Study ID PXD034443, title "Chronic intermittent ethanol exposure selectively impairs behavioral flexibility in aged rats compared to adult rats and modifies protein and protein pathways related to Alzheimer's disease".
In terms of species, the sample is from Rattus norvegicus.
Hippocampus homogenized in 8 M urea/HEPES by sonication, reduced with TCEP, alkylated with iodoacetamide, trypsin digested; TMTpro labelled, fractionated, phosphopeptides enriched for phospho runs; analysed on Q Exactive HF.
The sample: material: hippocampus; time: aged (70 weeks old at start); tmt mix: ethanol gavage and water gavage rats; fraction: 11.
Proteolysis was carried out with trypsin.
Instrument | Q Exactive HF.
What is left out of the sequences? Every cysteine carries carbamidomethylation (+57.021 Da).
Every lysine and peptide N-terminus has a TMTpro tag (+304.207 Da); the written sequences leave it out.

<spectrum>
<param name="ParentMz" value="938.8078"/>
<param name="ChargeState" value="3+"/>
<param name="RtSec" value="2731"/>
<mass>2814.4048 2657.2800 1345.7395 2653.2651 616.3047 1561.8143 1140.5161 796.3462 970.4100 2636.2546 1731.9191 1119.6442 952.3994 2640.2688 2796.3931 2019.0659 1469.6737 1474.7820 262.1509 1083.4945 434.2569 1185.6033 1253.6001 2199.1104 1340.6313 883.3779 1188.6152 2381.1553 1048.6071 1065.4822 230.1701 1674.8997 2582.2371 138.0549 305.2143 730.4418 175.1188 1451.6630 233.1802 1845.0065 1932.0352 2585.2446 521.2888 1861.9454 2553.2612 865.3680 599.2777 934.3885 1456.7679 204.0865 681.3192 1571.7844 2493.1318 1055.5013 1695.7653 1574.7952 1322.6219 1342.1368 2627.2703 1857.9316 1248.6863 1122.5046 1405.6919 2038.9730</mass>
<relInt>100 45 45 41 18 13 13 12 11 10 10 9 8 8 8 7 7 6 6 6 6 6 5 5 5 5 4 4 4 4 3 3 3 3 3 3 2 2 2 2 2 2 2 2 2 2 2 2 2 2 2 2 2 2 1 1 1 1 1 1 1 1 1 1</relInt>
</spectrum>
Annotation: 175.1188 y1 +R | 262.1509 y2 +S | 616.3047 y5 +PQE | 1048.6071 y6 +K | 1119.6442 y7 +A | 1248.6863 y8 +E | 1345.7395 y9 +P | 1474.7820 y10 +E | 1561.8143 y11 +S | 1674.8997 y12 +L | 1731.9191 y13 +G | 1845.0065 y14 +L | 1932.0352 y15 +S | 2019.0659 y16 +S | 2381.1553 y19 +SCD | 434.2569 b1 +E | 521.2888 b2 +S | 681.3192 b3 +C | 796.3462 b4 +D | 883.3779 b5 +S | 970.4100 b6 +S | 1083.4945 b7 +L | 1140.5161 b8 +G | 1253.6001 b9 +L | 1340.6313 b10 +S | 1469.6737 b11 +E | 1695.7653 b13 +PE | 2199.1104 b15 +AK | 2553.2612 b18 +PQE | 599.2777 y5-NH3 | 1456.7679 y10-H2O | 865.3680 b5-H2O | 952.3994 b6-H2O | 1065.4822 b7-H2O | 1122.5046 b8-H2O | 1322.6219 b10-H2O | 1451.6630 b11-H2O | 1055.5013 a7 | 2814.4048 precursor | 730.4418 int PEAK | 305.2143 intact tag
Likeliest peptide: ESCDSSLGLSEPEAKPQESR (0.99)
Theoretical neutral mass: 2813.3998 Da | Intensity explained: 69% | Bonds covered: 17 of 19 | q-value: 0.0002 | Protein's organism: Rattus norvegicus